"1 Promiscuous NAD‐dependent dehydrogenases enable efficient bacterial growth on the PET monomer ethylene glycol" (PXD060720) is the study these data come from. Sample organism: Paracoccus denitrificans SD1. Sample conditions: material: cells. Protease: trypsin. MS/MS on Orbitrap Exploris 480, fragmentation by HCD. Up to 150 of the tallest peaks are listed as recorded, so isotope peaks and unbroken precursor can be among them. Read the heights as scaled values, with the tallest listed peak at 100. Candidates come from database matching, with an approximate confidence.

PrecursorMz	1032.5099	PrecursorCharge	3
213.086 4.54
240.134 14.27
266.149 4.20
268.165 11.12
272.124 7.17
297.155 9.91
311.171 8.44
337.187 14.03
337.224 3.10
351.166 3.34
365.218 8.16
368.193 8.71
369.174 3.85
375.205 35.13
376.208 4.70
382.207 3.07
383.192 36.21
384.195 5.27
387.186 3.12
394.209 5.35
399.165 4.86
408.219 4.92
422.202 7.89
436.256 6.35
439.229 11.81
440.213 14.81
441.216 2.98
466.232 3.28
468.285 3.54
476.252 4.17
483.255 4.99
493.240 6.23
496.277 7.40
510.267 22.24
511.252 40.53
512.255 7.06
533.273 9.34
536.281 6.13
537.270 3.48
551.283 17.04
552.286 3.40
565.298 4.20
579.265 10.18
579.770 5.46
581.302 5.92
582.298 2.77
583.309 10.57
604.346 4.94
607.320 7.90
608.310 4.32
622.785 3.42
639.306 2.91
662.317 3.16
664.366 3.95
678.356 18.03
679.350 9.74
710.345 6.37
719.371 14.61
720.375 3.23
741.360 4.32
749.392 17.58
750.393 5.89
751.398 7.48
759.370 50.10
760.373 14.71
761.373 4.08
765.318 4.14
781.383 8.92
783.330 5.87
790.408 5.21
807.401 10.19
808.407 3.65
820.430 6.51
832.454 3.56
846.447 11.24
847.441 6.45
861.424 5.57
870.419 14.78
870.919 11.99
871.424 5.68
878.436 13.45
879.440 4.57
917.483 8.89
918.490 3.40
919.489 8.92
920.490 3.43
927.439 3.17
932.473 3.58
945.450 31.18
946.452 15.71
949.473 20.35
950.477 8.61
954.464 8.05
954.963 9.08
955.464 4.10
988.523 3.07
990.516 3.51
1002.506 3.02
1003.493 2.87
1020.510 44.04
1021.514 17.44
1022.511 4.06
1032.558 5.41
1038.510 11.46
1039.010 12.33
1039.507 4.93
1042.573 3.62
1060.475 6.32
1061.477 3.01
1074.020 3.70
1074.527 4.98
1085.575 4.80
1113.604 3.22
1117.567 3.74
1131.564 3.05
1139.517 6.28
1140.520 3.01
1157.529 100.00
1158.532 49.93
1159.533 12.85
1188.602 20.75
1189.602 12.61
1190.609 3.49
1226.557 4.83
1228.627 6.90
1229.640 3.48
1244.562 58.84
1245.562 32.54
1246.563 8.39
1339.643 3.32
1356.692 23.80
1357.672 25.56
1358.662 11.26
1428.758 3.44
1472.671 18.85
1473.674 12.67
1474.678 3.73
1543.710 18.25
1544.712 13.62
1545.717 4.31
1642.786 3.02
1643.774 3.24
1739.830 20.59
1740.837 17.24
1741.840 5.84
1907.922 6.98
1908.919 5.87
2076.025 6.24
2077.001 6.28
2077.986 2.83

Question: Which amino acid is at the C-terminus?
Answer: Lysine, symbol K.

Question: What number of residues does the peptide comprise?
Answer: The peptide is 32 residues long.

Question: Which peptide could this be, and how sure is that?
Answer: AEAPAAPAQAAAPAPAPVADLSPDWPEGTPMK
Confidence: high, 99%

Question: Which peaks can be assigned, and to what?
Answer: y3 +PMK (375.21); y4 +T (476.25); y5 +G (533.27); y6 +E (662.32); y7 +P (759.37); y8 +W (945.45); y9 +D (1060.48); y10 +P (1157.53); y10^2 (579.27); y11 +S (1244.56); y11^2 (622.79); y13 +DL (1472.67); y14 +A (1543.71); y15 +V (1642.79); y16 +P (1739.83); y16^2 (870.42); y18 +PA (1907.92); y18^2 (954.46); y20 +PA (2076.03); y20^2 (1038.51); y21^2 +A (1074.02); b3 +AEA (272.12); b4 +P (369.17); b5 +A (440.21); b6 +A (511.25); b7 +P (608.31); b9 +AQ (807.40); b10 +A (878.44); b11 +A (949.47); b12 +A (1020.51); b13 +P (1117.57); b14 +A (1188.60); b16 +PA (1356.69); y7-18 (741.36); y8-18 (927.44); y10-18 (1139.52); y11-18 (1226.56); b4-18 (351.17); b5-18 (422.20); b6-18 (493.24); b12-18 (1002.51); b12-17 (1003.49); a6 (483.26); PD internal (213.09); APA internal (240.13); PAP internal (266.15); APV internal (268.17); PAQ internal (297.16); APAA internal (311.17); PAAP internal (337.19); PAPV internal (365.22); APAQ internal (368.19); PVAD internal (383.19); ADLS internal (387.19); PDW internal (399.17); PAPVA internal (436.26); PAQAA internal (439.23); PVADL internal (496.28); PAQAAA internal (510.27); PAAPAQ internal (536.28); PAPVAD internal (551.28); PVADLS internal (583.31); y3 isotope (376.21); PVAD internal isotope (384.20); b5 isotope (441.22); b6 isotope (512.26); PAPVAD internal isotope (552.29); y10^2 isotope (579.77); y7 isotope (760.37); y7 2nd isotope (761.37); b9 isotope (808.41); y16^2 isotope (870.92); y16^2 2nd isotope (871.42); b10 isotope (879.44); y8 isotope (946.45); b11 isotope (950.48); y18^2 isotope (954.96); y18^2 2nd isotope (955.46); b12 isotope (1021.51); b12 2nd isotope (1022.51); y20^2 isotope (1039.01); y20^2 2nd isotope (1039.51); y9 isotope (1061.48); y21^2 isotope (1074.53); y10-18 isotope (1140.52); y10 isotope (1158.53); y10 2nd isotope (1159.53); b14 isotope (1189.60); b14 2nd isotope (1190.61); y11 isotope (1245.56); y11 2nd isotope (1246.56); y13 isotope (1473.67); y13 2nd isotope (1474.68); y14 isotope (1544.71); y14 2nd isotope (1545.72); y16 isotope (1740.84); y16 2nd isotope (1741.84); y18 isotope (1908.92)

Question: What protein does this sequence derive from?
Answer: Pyruvate dehydrogenase E1 component subunit beta (Pden_3891, A1B8W3), residues 101 to 132.

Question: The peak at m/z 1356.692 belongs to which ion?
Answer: At m/z 1356.692: b16, corresponding to the first 16 residues (AEAPAAPAQAAAPAPA), charge 1+.

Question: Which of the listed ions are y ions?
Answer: y3, y4, y5, y6, y7, y8, y9, y10, y11, y13, y14, y15, y16, y18, y20 and y21.